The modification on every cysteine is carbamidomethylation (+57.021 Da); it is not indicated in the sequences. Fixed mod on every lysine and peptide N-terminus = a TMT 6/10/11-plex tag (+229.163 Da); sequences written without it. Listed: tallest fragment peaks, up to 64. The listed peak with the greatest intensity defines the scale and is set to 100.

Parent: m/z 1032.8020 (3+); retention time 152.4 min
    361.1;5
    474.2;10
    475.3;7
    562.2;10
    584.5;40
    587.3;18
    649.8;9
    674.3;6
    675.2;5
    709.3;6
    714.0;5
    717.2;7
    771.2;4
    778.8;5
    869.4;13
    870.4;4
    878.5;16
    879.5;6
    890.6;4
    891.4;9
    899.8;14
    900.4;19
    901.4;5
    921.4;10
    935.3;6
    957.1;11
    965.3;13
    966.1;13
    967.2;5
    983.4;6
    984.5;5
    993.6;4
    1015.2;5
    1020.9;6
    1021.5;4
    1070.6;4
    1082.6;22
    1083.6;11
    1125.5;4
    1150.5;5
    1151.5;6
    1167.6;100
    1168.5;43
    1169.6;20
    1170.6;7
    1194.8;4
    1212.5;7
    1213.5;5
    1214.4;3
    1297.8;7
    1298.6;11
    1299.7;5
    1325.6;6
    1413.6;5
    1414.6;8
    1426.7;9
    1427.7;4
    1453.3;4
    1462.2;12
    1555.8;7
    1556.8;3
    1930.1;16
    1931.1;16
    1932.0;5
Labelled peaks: 562.2 y5; 709.3 y6; 869.4 y7; 983.4 y8; 1070.6 y9; 1167.6 y10; 584.5 y10²⁺; 1298.6 y11; 1413.6 y12; 771.2 y13²⁺; 474.2 b2; 587.3 b3; 674.3 b4; 878.5 b6; 1082.6 b8; 1297.8 b10; 1426.7 b11; 1555.8 b12; 899.8 b14²⁺; 1930.1 b15; 1194.8 b19²⁺; 1150.5 y10-NH3; 1151.5 b9-H2O; 649.8 y11²⁺ or b10²⁺; 965.3 b15²⁺ or y8-H2O; 870.4 y7 iso1; 879.5 b6 iso1; 1083.6 b8 iso1; 1168.5 y10 iso1; 1299.7 y11 iso1; 1427.7 b11 iso1; 1556.8 b12 iso1; 1931.1 b15 iso1
Rank 1: MILSGFGFSQEEQDMPSNCFSGGWR
Confidence: 99%
Monoisotopic mass: 3095.3779 Da; Intensity explained: 67%; From protein: ABC transporter F family member 3 (PAPYR_3759, A0ABQ8UMK5); Protein positions: 347-371; Organism: Paratrimastix pyriformis; Stretches of unproven order: M1-I2, G5-F6, G7-F8, S9-Q10, S21-R25

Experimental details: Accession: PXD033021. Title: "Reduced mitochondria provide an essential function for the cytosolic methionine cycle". Sample: Paratrimastix pyriformis. Experimental condition: material: cells; tmt channels: differential centrifugation subcellular fractions (LOPIT). Enzymatic digestion was performed using trypsin. Setup: Orbitrap Fusion, CID. Low-resolution MS/MS; allow 0.5 m/z on fragment masses.